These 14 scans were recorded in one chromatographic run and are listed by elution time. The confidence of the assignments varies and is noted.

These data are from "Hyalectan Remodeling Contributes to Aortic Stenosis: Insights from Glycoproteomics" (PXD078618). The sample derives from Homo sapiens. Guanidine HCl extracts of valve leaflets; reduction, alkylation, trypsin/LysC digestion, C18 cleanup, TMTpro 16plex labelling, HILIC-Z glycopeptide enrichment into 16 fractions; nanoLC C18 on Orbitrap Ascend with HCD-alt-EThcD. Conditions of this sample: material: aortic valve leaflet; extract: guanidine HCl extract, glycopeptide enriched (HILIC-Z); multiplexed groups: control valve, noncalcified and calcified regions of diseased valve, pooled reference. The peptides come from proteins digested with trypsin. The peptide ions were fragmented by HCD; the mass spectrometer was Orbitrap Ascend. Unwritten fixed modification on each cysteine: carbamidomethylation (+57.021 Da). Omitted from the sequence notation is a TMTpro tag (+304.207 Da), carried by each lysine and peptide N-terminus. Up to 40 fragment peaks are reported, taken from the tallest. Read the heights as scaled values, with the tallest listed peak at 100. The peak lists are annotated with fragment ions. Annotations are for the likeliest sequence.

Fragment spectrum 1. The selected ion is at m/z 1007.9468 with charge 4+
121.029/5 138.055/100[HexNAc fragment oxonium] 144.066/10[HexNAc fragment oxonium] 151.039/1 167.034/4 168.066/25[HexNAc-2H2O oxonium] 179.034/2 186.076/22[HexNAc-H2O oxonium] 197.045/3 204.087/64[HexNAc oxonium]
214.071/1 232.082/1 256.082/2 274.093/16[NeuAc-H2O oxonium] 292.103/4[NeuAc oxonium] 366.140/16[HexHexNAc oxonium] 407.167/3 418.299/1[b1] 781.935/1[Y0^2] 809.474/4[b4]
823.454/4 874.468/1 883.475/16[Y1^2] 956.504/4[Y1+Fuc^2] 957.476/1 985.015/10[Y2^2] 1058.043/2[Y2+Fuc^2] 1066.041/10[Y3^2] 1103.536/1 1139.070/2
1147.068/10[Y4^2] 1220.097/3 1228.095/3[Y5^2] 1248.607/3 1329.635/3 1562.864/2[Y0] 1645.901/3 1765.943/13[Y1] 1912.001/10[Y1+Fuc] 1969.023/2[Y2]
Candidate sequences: {"LYLDHNN[Glycan:HexNAc6Hex5Fuc1NeuAc1]LTR": "strong, 90%"}
Mods: an N-glycan of composition HexNAc6Hex5Fuc1NeuAc1 on N7
Elemental formula: C158[13C]7H267N25[15N]2O87
Backbone bonds with an ion: 2 of 9
Protein: Fibromodulin (FMOD, Q06828)
Taxon: Homo sapiens

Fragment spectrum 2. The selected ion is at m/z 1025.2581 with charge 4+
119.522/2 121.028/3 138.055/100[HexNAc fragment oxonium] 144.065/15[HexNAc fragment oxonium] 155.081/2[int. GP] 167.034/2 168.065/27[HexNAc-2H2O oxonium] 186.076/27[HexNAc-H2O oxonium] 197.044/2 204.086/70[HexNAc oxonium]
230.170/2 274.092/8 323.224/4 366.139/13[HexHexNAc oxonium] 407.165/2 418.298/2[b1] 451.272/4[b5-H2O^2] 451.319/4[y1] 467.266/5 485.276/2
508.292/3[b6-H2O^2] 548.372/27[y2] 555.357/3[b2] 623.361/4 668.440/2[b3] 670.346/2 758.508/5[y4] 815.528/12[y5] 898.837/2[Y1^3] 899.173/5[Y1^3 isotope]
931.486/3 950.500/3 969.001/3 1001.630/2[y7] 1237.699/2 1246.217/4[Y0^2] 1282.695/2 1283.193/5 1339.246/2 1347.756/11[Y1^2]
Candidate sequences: {"LHINHNNLTESVGPLPK carrying about 1607 Da of N-glycan of unsettled composition": "strong, 90%"}

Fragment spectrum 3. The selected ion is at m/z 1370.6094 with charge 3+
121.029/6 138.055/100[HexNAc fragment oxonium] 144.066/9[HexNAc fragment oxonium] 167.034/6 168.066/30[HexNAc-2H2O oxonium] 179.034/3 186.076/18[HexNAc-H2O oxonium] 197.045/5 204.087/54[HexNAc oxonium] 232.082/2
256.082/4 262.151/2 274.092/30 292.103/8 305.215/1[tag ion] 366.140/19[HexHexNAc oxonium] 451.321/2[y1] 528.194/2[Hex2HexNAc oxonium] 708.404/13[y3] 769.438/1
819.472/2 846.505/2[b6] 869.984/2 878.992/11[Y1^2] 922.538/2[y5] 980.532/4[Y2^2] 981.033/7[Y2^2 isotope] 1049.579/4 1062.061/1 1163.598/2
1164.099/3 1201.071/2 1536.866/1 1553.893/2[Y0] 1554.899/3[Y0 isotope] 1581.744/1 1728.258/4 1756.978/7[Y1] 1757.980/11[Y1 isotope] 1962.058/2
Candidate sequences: {"GGNVTLPCK, glycosylated (about 2556 Da of glycan, composition uncertain)": "strong, 90%"}

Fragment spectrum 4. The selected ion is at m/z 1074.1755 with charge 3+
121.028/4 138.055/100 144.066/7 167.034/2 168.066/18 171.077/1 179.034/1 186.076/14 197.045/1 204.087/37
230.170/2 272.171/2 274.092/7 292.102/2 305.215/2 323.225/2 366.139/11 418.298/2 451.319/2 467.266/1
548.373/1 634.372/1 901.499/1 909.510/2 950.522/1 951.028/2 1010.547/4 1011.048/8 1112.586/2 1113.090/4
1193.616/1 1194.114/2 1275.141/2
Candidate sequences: no peptide assigned

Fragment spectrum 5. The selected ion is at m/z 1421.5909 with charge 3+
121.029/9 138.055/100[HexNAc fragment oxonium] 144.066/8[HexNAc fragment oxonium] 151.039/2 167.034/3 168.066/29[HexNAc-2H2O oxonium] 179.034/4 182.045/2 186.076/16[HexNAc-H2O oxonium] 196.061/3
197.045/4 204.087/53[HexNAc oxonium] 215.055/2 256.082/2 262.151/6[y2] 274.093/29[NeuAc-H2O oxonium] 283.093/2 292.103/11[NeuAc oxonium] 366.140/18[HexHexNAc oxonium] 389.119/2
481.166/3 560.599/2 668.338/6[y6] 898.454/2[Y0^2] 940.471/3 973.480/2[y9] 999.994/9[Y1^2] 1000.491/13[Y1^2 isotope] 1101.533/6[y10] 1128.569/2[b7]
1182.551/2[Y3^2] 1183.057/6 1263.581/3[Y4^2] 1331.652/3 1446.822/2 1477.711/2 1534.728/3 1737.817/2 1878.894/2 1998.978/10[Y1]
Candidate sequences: {"FENQTGFPPPDSR plus an N-glycan near 2466 Da; its composition is open, taking the precursor as the M+1 isotope peak": "strong, 90%"}

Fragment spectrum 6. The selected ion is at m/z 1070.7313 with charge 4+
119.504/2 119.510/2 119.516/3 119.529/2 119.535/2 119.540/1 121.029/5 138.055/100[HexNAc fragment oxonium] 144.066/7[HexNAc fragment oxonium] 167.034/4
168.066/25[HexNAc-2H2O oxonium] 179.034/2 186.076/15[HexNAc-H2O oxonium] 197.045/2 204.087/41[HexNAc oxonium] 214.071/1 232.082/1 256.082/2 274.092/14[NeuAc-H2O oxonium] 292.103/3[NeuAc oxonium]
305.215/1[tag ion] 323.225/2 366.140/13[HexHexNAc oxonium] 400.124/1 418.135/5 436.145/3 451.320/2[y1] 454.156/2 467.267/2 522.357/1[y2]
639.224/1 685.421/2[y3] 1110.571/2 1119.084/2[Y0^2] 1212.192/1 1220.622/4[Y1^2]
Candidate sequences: {"VDLEDFEN[Glycan:HexNAc4Hex4NeuAc2]NTAYAK": "strong, 90%"}
Mods: an N-glycan of composition HexNAc4Hex4NeuAc2 on N8
Elemental formula: C165[13C]14H281N25[15N]4O89
Backbone bonds with an ion: 3 of 13
Protein: Microfibril-associated glycoprotein 4 (MFAP4, P55083)
Taxon: Homo sapiens

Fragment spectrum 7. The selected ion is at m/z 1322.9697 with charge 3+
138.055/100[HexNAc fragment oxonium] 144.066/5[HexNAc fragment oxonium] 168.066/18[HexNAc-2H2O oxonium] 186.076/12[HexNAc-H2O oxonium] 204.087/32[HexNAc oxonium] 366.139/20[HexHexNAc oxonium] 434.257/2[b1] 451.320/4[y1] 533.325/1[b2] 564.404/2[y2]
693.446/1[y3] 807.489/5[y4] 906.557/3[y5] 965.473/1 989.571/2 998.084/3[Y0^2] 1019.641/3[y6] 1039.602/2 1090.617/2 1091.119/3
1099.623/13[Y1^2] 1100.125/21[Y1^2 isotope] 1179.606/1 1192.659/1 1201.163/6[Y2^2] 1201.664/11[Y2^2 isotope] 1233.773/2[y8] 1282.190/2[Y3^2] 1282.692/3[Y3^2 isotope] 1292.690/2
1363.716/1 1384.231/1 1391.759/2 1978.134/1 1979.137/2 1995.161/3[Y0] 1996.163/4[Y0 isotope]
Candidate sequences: {"EVNDTLLVNELK carrying about 1972 Da of N-glycan of unsettled composition": "strong, 90%"}

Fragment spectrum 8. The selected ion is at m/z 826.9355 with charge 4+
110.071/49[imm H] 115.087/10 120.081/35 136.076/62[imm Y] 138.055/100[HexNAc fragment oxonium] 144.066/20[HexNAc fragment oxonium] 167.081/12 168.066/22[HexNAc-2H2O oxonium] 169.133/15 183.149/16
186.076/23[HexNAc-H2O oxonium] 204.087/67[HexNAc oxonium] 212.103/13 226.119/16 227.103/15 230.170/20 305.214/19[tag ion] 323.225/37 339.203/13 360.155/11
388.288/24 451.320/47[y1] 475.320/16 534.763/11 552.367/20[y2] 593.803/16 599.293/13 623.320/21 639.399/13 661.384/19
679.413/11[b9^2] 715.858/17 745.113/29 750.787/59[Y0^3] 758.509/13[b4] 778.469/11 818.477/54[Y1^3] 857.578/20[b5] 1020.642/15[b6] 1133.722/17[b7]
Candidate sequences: {"LLQVVYLHSNN[Glycan:HexNAc2Hex4]ITK": "strong, 90%"}
Mods: an N-glycan of composition HexNAc2Hex4 on N11
Elemental formula: C131[13C]14H240N24[15N]4O57
Backbone bonds with an ion: 7 of 13
Protein: Biglycan (BGN, P21810)
Taxon: Homo sapiens

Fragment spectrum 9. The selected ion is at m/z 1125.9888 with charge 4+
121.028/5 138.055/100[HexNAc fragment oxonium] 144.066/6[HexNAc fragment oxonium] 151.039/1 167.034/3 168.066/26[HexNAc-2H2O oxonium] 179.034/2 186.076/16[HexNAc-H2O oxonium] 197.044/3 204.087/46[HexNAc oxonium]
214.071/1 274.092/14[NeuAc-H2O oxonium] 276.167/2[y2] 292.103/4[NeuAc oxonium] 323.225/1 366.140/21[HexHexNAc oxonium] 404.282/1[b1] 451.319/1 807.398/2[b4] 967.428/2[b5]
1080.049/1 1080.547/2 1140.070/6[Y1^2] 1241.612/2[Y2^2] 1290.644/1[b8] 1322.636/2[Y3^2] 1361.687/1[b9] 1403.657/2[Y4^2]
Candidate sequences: {"VCQDCPLLAPLNDTR with an N-glycan of about 2425 Da, composition not settled": "strong, 90%"}

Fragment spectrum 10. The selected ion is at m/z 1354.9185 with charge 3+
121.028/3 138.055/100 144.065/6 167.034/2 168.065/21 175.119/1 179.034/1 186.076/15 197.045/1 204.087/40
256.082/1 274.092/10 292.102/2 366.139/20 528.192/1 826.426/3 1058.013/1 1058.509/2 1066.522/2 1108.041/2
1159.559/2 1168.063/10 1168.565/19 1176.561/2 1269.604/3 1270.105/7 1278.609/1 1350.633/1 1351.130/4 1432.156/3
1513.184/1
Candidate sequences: none found

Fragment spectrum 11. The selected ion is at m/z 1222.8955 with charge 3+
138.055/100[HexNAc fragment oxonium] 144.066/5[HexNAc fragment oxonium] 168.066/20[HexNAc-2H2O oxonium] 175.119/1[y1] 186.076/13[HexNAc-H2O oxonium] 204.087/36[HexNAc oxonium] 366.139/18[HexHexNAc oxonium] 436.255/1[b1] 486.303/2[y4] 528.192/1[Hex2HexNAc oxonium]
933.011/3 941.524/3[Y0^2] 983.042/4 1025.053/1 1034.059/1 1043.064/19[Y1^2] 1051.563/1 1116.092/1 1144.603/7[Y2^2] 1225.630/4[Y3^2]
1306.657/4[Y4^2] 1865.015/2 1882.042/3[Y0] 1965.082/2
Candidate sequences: {"MIENGSLSFLPTLR, glycosylated (about 1785 Da of glycan, composition uncertain)": "strong, 90%"}

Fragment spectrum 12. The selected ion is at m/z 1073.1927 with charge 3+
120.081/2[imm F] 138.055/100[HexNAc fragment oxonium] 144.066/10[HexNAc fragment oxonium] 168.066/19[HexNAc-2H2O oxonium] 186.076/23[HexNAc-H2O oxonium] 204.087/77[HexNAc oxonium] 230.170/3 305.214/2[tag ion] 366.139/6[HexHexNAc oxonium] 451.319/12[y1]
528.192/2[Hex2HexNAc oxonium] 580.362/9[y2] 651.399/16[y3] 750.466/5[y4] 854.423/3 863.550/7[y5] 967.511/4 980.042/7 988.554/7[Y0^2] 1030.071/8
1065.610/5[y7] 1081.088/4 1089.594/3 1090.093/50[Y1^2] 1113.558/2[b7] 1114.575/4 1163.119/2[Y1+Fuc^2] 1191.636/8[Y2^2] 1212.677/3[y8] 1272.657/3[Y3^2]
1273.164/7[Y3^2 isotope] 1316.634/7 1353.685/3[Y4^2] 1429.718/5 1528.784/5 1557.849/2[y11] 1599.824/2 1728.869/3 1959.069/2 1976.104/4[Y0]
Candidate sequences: {"N[Glycan:HexNAc3Hex3Fuc1]MTLFSDLVAEK": "strong, 90%"}
Mods: an N-glycan of composition HexNAc3Hex3Fuc1 on N1
Elemental formula: C124[13C]14H227N19[15N]4O60S
Backbone bonds with an ion: 8 of 11
Protein: Collagen alpha-2(VI) chain (COL6A2, P12110)
Taxon: Homo sapiens

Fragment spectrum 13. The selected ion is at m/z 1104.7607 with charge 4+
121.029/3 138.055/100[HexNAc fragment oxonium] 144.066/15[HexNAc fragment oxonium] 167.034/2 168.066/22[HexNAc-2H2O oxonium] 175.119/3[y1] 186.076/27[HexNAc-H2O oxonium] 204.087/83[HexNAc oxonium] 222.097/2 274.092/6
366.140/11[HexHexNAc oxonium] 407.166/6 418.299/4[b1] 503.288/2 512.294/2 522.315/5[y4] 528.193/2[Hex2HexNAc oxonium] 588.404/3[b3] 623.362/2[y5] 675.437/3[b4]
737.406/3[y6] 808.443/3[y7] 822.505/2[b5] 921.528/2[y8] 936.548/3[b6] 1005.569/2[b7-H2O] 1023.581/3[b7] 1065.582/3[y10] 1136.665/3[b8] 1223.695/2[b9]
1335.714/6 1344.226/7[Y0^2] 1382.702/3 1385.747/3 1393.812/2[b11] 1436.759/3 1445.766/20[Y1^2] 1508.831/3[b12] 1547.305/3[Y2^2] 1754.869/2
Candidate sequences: {"LGLSFNSISAVDNGSLANTPHLR carrying about 1728 Da of N-glycan of unsettled composition, taking the precursor as the M+1 isotope peak": "strong, 90%"}

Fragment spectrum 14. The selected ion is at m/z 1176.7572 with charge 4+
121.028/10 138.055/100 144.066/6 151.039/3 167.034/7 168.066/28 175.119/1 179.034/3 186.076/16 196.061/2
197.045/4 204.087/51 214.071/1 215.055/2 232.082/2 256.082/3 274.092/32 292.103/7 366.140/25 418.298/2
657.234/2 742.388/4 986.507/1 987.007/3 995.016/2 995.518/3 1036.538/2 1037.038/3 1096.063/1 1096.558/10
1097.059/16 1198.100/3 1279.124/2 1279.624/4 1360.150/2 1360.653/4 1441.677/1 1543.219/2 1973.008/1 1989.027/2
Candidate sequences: no confident match